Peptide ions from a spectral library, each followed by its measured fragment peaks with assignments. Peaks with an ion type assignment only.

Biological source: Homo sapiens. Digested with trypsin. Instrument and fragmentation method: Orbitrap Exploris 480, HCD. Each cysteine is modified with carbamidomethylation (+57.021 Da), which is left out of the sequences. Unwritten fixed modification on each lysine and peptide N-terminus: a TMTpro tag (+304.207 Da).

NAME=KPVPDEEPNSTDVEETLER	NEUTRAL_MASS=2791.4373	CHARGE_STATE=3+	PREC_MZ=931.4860
m/z|Intensity|assignment
112.09|1039|R-NH3 immonium
175.12|7733|y1
212.10|2364|int PN
213.09|2039|int PD
305.21|5352|tag ion
342.13|1910|int PDE
369.26|6147|b1++
417.79|1687|b2++
467.32|8620|b3++
471.17|1662|int PDEE
515.21|1684|int PNSTD
518.29|2827|y4
573.36|4914|b5++
637.88|2269|b6++
647.34|2386|y5
702.40|4836|b7++
709.52|1115|a1
737.52|5590|b1
776.38|2101|y6
875.45|8282|y7
905.64|1154|a3
933.64|2198|b3
959.51|1010|b12++
990.48|2877|y8
1091.52|2512|y9
1178.55|3237|y10
1292.60|1766|y11
1389.65|10000|y12
1518.69|1055|y13
1629.73|964|y14-H2O
1647.74|2625|y14
1859.81|3756|y16
2055.94|2813|y18
END
Confidence in the match: 99%

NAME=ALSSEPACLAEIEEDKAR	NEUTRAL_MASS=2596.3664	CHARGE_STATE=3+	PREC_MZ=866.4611
m/z|Intensity|assignment
141.10|768|int PA-CO
169.10|1222|int PA
175.12|2963|y1
305.21|2653|tag ion
329.13|1762|int PAC
339.73|2165|y3++
348.26|1646|a1
376.25|5341|b1
442.21|669|int PACL
489.34|2803|b2
576.37|2509|b3
582.83|586|y7++
645.39|1204|b4-H2O
663.40|2017|b4
678.46|3308|y3
764.45|1705|a5
774.43|1230|b5-H2O
792.44|10000|b5
903.47|1567|y13++
922.53|1302|y5
960.53|2156|b7
1051.57|2064|y6
1120.57|943|b8
1164.65|2184|y7
1293.70|1751|y8
1364.73|3004|y9
1477.82|1312|y10
1637.85|911|y11
1805.94|3216|y13
END
Confidence in the match: 99%

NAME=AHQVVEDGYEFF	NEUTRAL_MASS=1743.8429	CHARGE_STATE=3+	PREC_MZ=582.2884
m/z|Intensity|assignment
110.07|3034|H immonium
120.08|10000|F immonium
136.08|1868|Y immonium
166.09|1680|y1
305.21|2719|tag ion
321.19|3912|b3++
370.72|2143|b4++
376.25|721|b1
420.26|528|b5++
513.31|1347|b2
542.29|420|b7++
570.80|518|b8++
641.37|683|b3
END
Confidence in the match: 99%